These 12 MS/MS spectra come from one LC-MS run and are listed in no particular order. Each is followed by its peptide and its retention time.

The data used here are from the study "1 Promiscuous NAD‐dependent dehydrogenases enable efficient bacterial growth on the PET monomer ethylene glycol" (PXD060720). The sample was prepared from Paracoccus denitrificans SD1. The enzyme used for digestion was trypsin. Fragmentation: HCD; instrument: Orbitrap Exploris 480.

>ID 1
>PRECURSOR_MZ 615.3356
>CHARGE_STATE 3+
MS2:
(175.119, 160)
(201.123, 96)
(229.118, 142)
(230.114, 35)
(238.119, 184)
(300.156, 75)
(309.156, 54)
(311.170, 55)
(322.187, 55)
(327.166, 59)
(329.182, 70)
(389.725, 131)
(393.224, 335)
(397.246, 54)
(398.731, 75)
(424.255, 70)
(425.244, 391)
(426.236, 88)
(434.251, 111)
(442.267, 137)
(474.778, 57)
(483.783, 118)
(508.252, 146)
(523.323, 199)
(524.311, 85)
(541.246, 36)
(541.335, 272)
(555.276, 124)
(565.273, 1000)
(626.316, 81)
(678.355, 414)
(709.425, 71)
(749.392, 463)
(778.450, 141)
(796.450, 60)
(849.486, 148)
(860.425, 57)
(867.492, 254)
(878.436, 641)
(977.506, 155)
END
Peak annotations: [(175.119, "y1"), (201.123, "internal TV"), (229.118, "internal VE"), (230.114, "b2"), (300.156, "internal AVE"), (311.170, "b3-18"), (322.187, "y2"), (327.166, "internal PASA"), (329.182, "b3"), (393.224, "y3"), (424.255, "b4-18"), (425.244, "b4-17"), (426.236, "internal PASAV"), (442.267, "b4"), (508.252, "y4"), (523.323, "b5-18"), (524.311, "b5-17"), (541.335, "b5"), (555.276, "internal PASAVE"), (565.273, "y5"), (678.355, "y6"), (709.425, "b7"), (749.392, "y7"), (778.450, "b8-18"), (796.450, "b8"), (849.486, "b9-18"), (860.425, "y8-18"), (867.492, "b9"), (878.436, "y8"), (977.506, "y9")]
Likeliest peptide: QTVIVPASAVEALGDAFR [99%]
tR = 100.0 min

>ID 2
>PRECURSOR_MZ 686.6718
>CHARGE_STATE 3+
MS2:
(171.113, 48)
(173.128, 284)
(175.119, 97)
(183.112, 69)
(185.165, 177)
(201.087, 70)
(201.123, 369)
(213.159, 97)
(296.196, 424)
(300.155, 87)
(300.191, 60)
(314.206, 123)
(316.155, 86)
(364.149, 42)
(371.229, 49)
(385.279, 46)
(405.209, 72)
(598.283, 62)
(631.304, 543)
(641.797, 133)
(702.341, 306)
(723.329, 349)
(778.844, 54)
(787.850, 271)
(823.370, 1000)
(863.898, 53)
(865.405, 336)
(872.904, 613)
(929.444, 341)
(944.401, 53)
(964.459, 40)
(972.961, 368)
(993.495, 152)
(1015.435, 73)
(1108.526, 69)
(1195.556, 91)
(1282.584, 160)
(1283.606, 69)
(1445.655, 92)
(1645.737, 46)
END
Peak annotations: [(171.113, "internal VA"), (173.128, "a2"), (175.119, "y1"), (183.112, "b2-18"), (185.165, "internal LV-28"), (201.087, "internal AE"), (201.123, "b2"), (213.159, "internal LV"), (296.196, "b3-18"), (300.155, "internal VAE"), (300.191, "internal SLV"), (314.206, "b3"), (316.155, "y5^2+"), (364.149, "internal AEY"), (371.229, "internal SLVA"), (405.209, "y3"), (598.283, "y10^2+"), (631.304, "y5"), (641.797, "y11^2+"), (702.341, "y6"), (723.329, "y12^2+"), (778.844, "y13-18^2+"), (787.850, "y13^2+"), (823.370, "y14^2+"), (863.898, "y15-18^2+"), (865.405, "y7"), (872.904, "y15^2+"), (929.444, "y16^2+"), (972.961, "y17^2+"), (993.495, "y8"), (1108.526, "y9"), (1195.556, "y10"), (1282.584, "y11"), (1445.655, "y12"), (1645.737, "y14")]
Likeliest peptide: LSLVAEYSSDKYAPETER [99%]
tR = 50.9 min

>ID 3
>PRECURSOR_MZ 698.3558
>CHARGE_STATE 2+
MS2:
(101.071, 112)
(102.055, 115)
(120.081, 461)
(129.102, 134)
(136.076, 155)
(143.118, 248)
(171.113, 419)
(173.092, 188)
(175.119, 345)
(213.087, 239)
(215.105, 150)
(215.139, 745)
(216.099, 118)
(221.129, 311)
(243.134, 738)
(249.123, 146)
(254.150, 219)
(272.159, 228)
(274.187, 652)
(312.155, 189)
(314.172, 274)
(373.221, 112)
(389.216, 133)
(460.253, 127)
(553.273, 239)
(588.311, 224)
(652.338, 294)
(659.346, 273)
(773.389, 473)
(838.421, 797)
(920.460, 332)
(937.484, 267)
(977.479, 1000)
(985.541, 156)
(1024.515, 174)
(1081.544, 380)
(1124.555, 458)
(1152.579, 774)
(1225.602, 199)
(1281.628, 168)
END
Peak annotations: [(101.071, "immonium Q"), (120.081, "immonium F"), (143.118, "a2"), (171.113, "b2"), (173.092, "internal AT"), (175.119, "y1"), (215.105, "internal DV"), (221.129, "internal TF-28"), (249.123, "internal TF"), (254.150, "b3-18"), (272.159, "b3"), (274.187, "y2"), (389.216, "y3"), (460.253, "y4"), (588.311, "y5"), (659.346, "y6"), (773.389, "y7"), (920.460, "y8"), (977.479, "y9"), (1124.555, "y10"), (1225.602, "y11")]
Likeliest peptide: VATFGFNAQADVR [99%]
tR = 53.3 min

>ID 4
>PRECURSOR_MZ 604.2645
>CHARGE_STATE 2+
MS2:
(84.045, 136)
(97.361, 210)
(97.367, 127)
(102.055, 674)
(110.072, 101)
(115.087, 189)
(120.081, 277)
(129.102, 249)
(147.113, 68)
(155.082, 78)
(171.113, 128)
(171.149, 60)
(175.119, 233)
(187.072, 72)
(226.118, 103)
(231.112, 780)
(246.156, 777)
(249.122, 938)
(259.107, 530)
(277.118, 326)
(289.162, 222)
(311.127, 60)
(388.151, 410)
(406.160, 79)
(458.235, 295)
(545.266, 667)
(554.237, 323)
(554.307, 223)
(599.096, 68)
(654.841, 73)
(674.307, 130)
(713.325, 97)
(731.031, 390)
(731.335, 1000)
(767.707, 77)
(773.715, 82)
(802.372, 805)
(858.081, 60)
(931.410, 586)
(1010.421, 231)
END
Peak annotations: [(84.045, "immonium E-18"), (102.055, "a1"), (120.081, "immonium F"), (175.119, "y1"), (187.072, "internal GE"), (246.156, "y2"), (249.122, "a2"), (259.107, "b2-18"), (277.118, "b2"), (388.151, "b3-18"), (406.160, "b3"), (458.235, "y4"), (545.266, "y5"), (674.307, "y6"), (713.325, "y7-18"), (731.335, "y7"), (802.372, "y8"), (931.410, "y9")]
Likeliest peptide: EFEAGESPDAR [99%]
tR = 18.1 min

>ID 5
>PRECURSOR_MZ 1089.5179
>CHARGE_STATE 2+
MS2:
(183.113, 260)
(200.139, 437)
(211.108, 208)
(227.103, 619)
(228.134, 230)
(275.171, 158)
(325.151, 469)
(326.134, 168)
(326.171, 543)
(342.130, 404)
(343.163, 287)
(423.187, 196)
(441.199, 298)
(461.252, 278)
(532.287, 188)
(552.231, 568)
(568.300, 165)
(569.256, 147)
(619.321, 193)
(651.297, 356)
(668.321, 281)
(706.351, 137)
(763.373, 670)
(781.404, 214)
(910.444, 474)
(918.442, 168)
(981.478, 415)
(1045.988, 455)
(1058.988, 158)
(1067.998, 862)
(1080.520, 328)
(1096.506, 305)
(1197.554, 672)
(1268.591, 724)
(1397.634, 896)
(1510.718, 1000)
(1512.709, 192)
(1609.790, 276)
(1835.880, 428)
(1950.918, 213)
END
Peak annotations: [(200.139, "a2"), (211.108, "b2-17"), (227.103, "internal PE"), (228.134, "b2"), (275.171, "y2"), (325.151, "b3-18"), (326.134, "b3-17"), (326.171, "internal PEV"), (342.130, "internal DPE"), (343.163, "b3"), (423.187, "b4-17"), (441.199, "internal VDPE"), (461.252, "y3"), (532.287, "y4"), (552.231, "b5-17"), (568.300, "internal PEVLE"), (569.256, "b5"), (619.321, "y5"), (651.297, "b6-17"), (668.321, "b6"), (706.351, "y6"), (763.373, "y7"), (781.404, "b7"), (910.444, "b8"), (918.442, "y17^2+"), (981.478, "b9"), (1080.520, "precursor-18^2+"), (1096.506, "y10"), (1197.554, "b11"), (1268.591, "b12"), (1397.634, "y13"), (1510.718, "y14"), (1609.790, "y15"), (1835.880, "y17"), (1950.918, "y18")]
Likeliest peptide: QVDPEVLEATDAFGSSAWQK [99%]
tR = 79.3 min

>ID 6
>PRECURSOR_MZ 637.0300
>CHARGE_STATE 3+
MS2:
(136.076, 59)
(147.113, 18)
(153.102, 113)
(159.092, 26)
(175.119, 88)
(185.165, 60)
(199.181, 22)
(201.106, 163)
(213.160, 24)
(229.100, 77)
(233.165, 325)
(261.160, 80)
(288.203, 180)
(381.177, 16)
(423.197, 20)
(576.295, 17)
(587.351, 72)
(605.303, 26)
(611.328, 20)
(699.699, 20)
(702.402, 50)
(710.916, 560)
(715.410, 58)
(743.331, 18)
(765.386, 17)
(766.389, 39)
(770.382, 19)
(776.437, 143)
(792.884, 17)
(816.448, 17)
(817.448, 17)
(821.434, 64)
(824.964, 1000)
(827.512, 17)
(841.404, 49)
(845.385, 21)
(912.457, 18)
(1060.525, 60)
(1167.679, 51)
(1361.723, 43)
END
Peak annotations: [(175.119, "y1"), (201.106, "internal PM-28"), (229.100, "internal PM"), (233.165, "a2"), (261.160, "b2"), (288.203, "y2"), (587.351, "y5"), (702.402, "y12-17^2+"), (710.916, "y12^2+"), (715.410, "y6"), (776.437, "y13^2+"), (816.448, "y14-17^2+"), (824.964, "y14^2+"), (1167.679, "y10")]
Likeliest peptide: LFPMPRPELLQGLEIR [99%]
tR = 96.4 min

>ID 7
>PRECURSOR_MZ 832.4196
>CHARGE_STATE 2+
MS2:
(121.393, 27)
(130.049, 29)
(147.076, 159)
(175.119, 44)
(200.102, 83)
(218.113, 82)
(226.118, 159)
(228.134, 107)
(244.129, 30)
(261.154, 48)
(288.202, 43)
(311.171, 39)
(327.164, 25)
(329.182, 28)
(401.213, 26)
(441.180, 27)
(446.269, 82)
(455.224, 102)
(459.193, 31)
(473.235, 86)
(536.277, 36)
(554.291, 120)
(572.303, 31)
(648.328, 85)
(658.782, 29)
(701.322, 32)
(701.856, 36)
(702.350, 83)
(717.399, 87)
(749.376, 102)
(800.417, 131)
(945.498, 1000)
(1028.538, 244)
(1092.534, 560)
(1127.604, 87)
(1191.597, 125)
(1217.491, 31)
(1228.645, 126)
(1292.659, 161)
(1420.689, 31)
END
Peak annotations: [(175.119, "y1"), (226.118, "b3-18"), (228.134, "internal VQ"), (244.129, "b3"), (288.202, "y2"), (311.171, "internal VQT-18"), (329.182, "internal VQT"), (446.269, "y4"), (455.224, "b5-18"), (473.235, "b5"), (554.291, "b6-18"), (572.303, "b6"), (648.328, "y6"), (701.322, "b7-18"), (701.856, "y13-18^2+"), (702.350, "y13-17^2+"), (749.376, "y7"), (800.417, "precursor-64^2+"), (945.498, "y9"), (1028.538, "y10-64"), (1092.534, "y10"), (1127.604, "y11-64"), (1191.597, "y11"), (1228.645, "y12-64"), (1292.659, "y12")]
Likeliest peptide: GSVQTVM(ox)PVTSDSAIR [99%]
tR = 34.4 min

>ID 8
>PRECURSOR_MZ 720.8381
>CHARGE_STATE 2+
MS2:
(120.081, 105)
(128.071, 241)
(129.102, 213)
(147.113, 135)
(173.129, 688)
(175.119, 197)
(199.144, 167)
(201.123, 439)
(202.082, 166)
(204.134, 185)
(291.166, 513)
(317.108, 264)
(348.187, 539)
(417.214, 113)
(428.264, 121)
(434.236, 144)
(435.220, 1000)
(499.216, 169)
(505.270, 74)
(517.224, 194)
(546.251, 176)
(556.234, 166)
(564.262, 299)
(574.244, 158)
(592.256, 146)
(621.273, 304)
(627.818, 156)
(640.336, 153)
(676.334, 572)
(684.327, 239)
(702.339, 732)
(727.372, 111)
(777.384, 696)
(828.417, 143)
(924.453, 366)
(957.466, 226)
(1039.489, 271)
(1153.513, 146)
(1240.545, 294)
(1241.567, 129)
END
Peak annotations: [(120.081, "immonium F"), (173.129, "a2"), (175.119, "y1"), (201.123, "b2"), (202.082, "internal SN"), (317.108, "internal SND"), (417.214, "y4-17"), (434.236, "y4"), (499.216, "b5-18"), (505.270, "y5"), (517.224, "b5"), (676.334, "y7"), (777.384, "y8"), (924.453, "y9"), (1039.489, "y10"), (1153.513, "y11"), (1240.545, "y12")]
Likeliest peptide: SLSNDFTGNATSAR [99%]
tR = 31.0 min

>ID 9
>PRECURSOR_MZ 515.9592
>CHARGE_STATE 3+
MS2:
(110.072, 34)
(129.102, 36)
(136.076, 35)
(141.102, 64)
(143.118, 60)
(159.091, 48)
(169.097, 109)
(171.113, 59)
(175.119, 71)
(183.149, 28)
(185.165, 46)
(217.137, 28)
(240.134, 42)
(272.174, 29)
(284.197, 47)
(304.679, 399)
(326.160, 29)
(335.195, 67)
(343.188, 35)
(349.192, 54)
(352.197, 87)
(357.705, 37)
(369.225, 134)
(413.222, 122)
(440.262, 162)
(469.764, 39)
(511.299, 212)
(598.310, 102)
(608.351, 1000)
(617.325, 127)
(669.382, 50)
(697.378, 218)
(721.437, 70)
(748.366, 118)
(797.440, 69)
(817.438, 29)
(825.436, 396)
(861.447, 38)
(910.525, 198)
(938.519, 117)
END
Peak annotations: [(141.102, "internal PA-28"), (159.091, "immonium W"), (169.097, "internal PA"), (175.119, "y1"), (240.134, "internal PAA"), (272.174, "y2"), (304.679, "y6^2+"), (326.160, "b2-17"), (343.188, "b2"), (349.192, "b6^2+"), (352.197, "y3-17"), (369.225, "y3"), (413.222, "b7^2+"), (440.262, "y4"), (469.764, "b8^2+"), (511.299, "y5"), (598.310, "b5"), (608.351, "y6"), (669.382, "a6"), (697.378, "b6"), (721.437, "y7"), (797.440, "a7"), (825.436, "b7"), (910.525, "a8"), (938.519, "b8")]
Likeliest peptide: WRPTGVQLPAAPPR [99%]
Apparently also in the isolation window: GLIMGLANDK, charge 2, m/z 516.28; its peaks: b2 171.113, b3 284.197, y6 617.325, y7 748.366, y8 861.447
tR = 52.3 min

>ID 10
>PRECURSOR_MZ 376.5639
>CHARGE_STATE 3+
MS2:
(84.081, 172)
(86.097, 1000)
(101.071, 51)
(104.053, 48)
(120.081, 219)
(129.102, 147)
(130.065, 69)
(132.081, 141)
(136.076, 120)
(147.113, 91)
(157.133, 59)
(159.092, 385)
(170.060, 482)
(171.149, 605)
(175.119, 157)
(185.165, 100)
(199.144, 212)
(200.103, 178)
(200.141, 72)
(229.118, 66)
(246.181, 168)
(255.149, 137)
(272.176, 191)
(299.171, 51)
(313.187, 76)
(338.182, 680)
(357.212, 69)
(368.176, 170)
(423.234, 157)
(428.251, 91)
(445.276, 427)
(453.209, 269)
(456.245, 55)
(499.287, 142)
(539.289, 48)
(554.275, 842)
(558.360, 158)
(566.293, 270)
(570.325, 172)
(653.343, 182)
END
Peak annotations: [(84.081, "immonium K-17"), (86.097, "immonium L/I"), (101.071, "immonium Q"), (129.102, "y1-18"), (147.113, "y1"), (200.141, "b2"), (246.181, "y2"), (299.171, "internal AQV"), (313.187, "internal IAQ"), (357.212, "y3-17"), (428.251, "b4"), (445.276, "y4"), (499.287, "b5"), (558.360, "y5"), (570.325, "b6")]
Likeliest peptide: AKLDAAIAQVK [99%]
tR = 32.2 min

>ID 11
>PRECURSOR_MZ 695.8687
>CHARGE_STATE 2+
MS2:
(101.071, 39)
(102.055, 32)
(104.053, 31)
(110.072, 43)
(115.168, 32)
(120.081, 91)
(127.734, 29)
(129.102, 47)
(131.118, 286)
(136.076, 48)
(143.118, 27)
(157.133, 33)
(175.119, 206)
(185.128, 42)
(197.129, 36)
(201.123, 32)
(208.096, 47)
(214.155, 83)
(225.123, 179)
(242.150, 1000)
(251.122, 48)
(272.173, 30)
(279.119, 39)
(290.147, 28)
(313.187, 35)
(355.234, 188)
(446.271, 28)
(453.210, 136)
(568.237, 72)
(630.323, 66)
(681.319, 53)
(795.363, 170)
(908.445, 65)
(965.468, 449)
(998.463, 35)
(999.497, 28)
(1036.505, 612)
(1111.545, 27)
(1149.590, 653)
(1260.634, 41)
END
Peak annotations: [(101.071, "immonium Q"), (136.076, "immonium Y"), (157.133, "internal IA-28"), (175.119, "y1"), (185.128, "internal IA"), (214.155, "a2"), (225.123, "b2-17"), (242.150, "b2"), (290.147, "y2"), (313.187, "internal QIA"), (355.234, "b3"), (453.210, "y3"), (568.237, "y4"), (630.323, "y11-18^2+"), (681.319, "y5"), (795.363, "y6"), (908.445, "y7"), (965.468, "y8"), (1036.505, "y9"), (1149.590, "y10")]
Likeliest peptide: LQIAGLNLDYDR [99%]
tR = 75.6 min

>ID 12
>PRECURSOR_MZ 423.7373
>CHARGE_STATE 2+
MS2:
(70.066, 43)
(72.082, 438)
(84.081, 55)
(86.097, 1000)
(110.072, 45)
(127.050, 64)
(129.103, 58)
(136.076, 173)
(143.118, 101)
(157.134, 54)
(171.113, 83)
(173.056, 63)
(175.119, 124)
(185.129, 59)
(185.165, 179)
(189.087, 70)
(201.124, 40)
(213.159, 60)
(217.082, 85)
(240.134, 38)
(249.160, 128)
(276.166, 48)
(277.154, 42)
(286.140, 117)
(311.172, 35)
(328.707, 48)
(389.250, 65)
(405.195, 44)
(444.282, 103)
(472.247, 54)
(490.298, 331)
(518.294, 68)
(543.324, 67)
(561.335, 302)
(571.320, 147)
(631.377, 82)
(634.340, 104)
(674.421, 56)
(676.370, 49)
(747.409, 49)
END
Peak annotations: [(86.097, "immonium L/I"), (157.134, "internal LA-28"), (173.056, "b2"), (175.119, "y1"), (185.129, "internal LA"), (276.166, "y2"), (286.140, "b3"), (328.707, "y6-18^2+"), (389.250, "y3"), (490.298, "y4"), (543.324, "y5-18"), (561.335, "y5"), (674.421, "y6")]
Likeliest peptide: GDLATITR [99%]
tR = 25.5 min